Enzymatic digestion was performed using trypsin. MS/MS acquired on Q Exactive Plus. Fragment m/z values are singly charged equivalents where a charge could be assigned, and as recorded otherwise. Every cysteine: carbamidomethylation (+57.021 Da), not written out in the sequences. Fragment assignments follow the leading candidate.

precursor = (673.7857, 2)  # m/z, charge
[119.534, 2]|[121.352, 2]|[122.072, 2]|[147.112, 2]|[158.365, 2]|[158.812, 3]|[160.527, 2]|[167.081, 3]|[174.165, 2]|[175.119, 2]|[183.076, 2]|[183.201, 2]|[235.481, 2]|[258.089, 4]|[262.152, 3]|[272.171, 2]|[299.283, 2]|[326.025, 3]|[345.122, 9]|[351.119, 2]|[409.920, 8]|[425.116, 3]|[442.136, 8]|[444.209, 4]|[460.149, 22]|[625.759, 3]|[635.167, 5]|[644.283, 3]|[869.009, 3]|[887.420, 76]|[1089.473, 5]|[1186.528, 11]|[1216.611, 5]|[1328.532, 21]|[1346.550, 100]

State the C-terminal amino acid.
Arginine, i.e. R.

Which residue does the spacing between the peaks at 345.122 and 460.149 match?
Here the gap is 115.027, a match for aspartate (D) with its residue mass of 115.027.

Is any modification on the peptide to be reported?
No modification to report.

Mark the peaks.
175.119: y1 +R
272.171: y2 +P
887.420: y8
444.209: y8++
1089.473: y10 +SD
1186.528: y11 +P
258.089: b2 +CP
345.122: b3 +S
460.149: b4 +D
442.136: b4-H2O

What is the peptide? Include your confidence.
{"CPSDPDSTSQPR": "confident, 99%"}

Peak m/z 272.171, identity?
Ion: y2. m/z: 272.171. Corresponds to the last 2 residues (PR), charge 1+.

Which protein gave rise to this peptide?
Dynamin-binding protein (DNMBP, Q6XZF7), residues 1434 to 1445.

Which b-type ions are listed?
b2, b3 and b4.

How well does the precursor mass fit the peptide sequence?
The expected m/z is 673.7857, making the error 0.0 ppm.